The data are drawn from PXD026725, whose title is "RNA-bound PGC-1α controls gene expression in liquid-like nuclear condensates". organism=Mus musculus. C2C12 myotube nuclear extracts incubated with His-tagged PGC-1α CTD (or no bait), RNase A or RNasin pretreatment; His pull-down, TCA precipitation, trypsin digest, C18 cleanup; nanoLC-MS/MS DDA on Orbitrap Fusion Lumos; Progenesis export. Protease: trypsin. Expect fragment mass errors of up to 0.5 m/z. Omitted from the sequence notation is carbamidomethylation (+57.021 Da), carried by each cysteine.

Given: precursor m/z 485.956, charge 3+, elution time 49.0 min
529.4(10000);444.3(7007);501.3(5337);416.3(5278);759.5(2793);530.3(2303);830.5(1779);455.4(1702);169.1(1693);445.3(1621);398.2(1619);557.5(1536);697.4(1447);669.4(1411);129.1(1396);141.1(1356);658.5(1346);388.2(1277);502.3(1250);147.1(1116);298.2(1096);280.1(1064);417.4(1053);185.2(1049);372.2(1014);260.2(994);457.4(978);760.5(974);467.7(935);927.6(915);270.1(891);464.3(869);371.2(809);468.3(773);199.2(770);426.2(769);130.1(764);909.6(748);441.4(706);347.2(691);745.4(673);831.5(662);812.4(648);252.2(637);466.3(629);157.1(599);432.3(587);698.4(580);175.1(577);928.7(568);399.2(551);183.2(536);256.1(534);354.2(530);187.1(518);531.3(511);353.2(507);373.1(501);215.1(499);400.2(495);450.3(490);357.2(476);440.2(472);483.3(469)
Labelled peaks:
mz,ion
129.1,y1-H2O or a1
147.1,y1
260.2,y2
298.2,b3-NH3
347.2,y3
398.2,b4-H2O
416.3,b4
417.4,b4 M+1
426.2,y4-H2O
441.4,b9-H2O²⁺
444.3,y4
445.3,y4 M+1
450.3,b9²⁺
455.4,y9-H2O²⁺
464.3,y9²⁺
501.3,a5
529.4,b5
530.3,b5 M+1
557.5,y5
658.5,y6
697.4,b7
698.4,b7 M+1
759.5,y7
760.5,y7 M+1
830.5,y8
831.5,y8 M+1
909.6,y9-H2O
927.6,y9
928.7,y9 M+1
Likeliest peptide: RASTLPATTLPSLK - 99%
Modified residues: none
Calculated mass: 1454.8457 Da
Protein match: Nascent polypeptide-associated complex subunit alpha, muscle-specific form (Naca, P70670)
Protein positions: 1725-1738
Species: Mus musculus
Order not fixed by the main ion series: R1-T4